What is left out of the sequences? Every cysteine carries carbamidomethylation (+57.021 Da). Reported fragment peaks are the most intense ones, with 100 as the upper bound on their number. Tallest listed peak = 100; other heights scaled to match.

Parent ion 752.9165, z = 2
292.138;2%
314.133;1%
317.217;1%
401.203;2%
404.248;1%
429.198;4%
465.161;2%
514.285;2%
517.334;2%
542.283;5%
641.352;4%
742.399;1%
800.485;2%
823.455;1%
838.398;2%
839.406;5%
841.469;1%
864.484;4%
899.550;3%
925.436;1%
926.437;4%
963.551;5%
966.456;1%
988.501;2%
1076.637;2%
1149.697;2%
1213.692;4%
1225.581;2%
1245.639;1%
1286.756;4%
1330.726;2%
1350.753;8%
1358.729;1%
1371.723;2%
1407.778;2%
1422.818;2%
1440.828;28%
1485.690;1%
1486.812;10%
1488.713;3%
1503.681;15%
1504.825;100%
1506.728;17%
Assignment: PGHHLVTVM(+15.99)LSGIK
Est. probability: 0.99
Elemental formula: C67H113N19O18S; Theoretical neutral mass: 1503.8232 Da; Error: -3.1 ppm; Precursor neutral mass: 1503.818 Da; Termini: one end was not made by the enzyme; Residues the ladder does not order: none
Annotated peaks: 317.217 -> y(3); 404.248 -> y(4); 517.334 -> y(5); 864.484 -> y(8); 963.551 -> y(9); 1076.637 -> y(10); 1213.692 -> y(11); 1350.753 -> y(12); 1407.778 -> y(13); 292.138 -> b(3); 429.198 -> b(4); 542.283 -> b(5); 641.352 -> b(6); 742.399 -> b(7); 841.469 -> b(8); 988.501 -> b(9); 1245.639 -> b(12); 1358.729 -> b(13); 800.485 -> y(8)-CH4SO; 899.550 -> y(9)-CH4SO; 1149.697 -> y(11)-CH4SO; 1286.756 -> y(12)-CH4SO; 823.455 -> b(8)-H2O; 401.203 -> a(4); 514.285 -> a(5); 1330.726 -> a(13); 1504.825 -> parent

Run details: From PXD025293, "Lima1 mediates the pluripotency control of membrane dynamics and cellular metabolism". organism=Mus musculus. The sample: treatment: proximity-dependent biotinylation of Lima1 interactors; extract: anti-biotin antibody enrichment of biotinylated peptides. The sample was digested using trypsin. The mass spectrometer used for acquisition was timsTOF Pro. Peaks come from MaxQuant's processed lists, in which most multiply charged fragments are given as 1+.